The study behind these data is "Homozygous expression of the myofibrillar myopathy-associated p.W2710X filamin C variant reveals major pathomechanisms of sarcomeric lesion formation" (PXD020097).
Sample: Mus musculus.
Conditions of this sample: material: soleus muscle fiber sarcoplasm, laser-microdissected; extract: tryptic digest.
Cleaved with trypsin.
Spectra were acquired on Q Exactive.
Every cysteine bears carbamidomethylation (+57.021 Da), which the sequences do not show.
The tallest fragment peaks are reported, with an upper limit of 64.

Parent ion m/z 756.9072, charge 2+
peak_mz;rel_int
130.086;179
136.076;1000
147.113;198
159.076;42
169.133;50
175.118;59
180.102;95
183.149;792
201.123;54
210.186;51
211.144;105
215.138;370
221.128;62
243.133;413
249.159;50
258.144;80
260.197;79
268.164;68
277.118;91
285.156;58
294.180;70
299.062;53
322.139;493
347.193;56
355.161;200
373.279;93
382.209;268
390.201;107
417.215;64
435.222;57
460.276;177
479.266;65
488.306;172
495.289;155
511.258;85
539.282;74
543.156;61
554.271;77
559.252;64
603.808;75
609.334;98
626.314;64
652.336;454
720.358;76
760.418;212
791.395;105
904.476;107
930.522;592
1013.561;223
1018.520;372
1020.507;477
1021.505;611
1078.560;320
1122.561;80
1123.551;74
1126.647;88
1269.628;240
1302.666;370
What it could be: {"PIGNINLAMEIAEK": "99%"}
Chemical formula: C66H113N17O21S
Precursor mass error: -1.3 ppm
Matched intensity: 30%
Bond coverage: 10 of 13
From protein: Alpha-actinin-2 (Actn2, Q9JI91)
Location: 208-221
Protein's organism: Mus musculus
Marked peaks: y1-NH3 (130.086) | y1 (147.113) | a2 (183.149) | b2 (211.144) | y2-H2O (258.144) | b3 (268.164) | int(IGN) (285.156) | y3 (347.193) | b4 (382.209) | y4 (460.276) | b5 (495.289) | b6 (609.334) | y6 (720.358) | y7 (791.395) | y8 (904.476) | y9 (1018.520) | y12 (1302.666)